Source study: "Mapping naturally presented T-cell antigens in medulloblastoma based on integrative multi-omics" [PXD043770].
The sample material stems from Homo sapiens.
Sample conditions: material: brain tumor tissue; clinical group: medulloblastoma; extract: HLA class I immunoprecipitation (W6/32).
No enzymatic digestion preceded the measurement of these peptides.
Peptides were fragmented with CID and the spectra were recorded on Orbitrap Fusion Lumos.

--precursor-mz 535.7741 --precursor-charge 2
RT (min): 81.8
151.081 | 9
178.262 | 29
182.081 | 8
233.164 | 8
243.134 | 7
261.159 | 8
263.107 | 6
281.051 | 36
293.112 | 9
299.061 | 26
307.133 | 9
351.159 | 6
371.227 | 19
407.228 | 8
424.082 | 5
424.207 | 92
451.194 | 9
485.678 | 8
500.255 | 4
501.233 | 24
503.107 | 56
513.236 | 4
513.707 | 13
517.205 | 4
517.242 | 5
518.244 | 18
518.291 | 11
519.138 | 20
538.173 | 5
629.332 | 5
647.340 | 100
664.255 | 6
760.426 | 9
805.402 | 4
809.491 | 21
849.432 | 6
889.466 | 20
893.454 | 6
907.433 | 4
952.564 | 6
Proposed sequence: LFSDAILEY (moderate, 65%)
Measured neutral mass: 1069.534 Da
Ion assignments: 182.08 (y_1); 424.21 (y_3); 261.16 (b_2); 647.34 (b_6); 760.43 (b_7); 889.47 (b_8); 293.11 (y_2-H2O); 629.33 (b_6-H2O); 233.16 (a_2)